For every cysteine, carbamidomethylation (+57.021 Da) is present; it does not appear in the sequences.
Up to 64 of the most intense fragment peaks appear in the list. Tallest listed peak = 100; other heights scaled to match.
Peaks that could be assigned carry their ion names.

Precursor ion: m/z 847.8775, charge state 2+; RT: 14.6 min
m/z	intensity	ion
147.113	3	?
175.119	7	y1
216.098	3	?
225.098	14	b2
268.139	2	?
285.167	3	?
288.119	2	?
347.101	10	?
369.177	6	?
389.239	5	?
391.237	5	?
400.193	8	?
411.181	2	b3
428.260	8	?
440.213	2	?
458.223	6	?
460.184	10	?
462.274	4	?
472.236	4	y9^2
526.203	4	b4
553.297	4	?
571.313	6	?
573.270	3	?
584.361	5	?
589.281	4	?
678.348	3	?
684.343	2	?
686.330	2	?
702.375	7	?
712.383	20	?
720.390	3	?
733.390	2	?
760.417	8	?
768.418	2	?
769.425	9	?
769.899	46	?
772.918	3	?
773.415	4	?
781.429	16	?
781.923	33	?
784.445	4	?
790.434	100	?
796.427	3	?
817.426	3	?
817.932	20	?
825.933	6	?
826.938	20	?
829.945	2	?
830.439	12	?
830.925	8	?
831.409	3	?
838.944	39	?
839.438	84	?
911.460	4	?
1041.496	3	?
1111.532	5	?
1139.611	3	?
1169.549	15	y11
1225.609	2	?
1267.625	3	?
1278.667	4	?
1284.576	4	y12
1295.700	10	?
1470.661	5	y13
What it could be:
1. SHWDPETGQSPSNPR	90%
Calculated mass: 1693.7445 Da | Precursor mass error: -2.4 ppm | Share of listed intensity explained: 9% | Bond coverage: 5 of 14 | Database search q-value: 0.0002 | Precursor neutral mass: 1693.740 Da | Order not fixed by the main ion series: S1-H2, P5-E6, T7-P14

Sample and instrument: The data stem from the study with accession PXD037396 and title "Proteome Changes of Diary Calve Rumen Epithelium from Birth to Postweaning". The origin of the sample is Bos taurus. Recorded for this sample: strain: Holstein; material: rumen epithelium. enzyme=trypsin. Tandem mass spectra were obtained on Q Exactive HF by means of HCD fragmentation.